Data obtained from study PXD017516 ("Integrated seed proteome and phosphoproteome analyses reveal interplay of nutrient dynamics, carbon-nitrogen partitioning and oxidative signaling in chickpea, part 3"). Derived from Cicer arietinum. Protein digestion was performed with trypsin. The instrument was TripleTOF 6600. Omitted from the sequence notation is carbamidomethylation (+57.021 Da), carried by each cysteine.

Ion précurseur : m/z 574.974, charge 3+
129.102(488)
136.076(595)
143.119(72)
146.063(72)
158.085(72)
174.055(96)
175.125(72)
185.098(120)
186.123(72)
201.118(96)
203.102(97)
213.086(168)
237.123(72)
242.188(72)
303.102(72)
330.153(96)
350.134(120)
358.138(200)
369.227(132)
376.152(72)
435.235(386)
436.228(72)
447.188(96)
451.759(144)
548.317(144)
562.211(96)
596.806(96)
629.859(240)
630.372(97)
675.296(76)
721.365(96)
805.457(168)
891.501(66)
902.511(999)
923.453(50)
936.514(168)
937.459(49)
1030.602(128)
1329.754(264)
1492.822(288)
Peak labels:
ion	m/z
y3	435.235
y4	548.317
y7	805.457
y8	902.511
y8 2+	451.759
y9	1030.602
y11 2+	629.859
y12	1329.754
y13	1492.822
b2-H2O	213.086
b3-H2O	376.152
b4-H2O	447.188
b5-H2O	562.211
b6-H2O	675.296
a2	203.102
int. IK	242.188
int. YAD	350.134
immonium Y	136.076
ID: ETYADIKPGSIIPYR, secure
Chemical formula: C79H123N19O24; Cleavages seen: 8 of 14; Source protein: Uncharacterized protein LOC101496385 (LOC101496385, A0A1S2XNV8); Residues: 131-145; Taxon: Cicer arietinum; Measured neutral mass: 1721.900 Da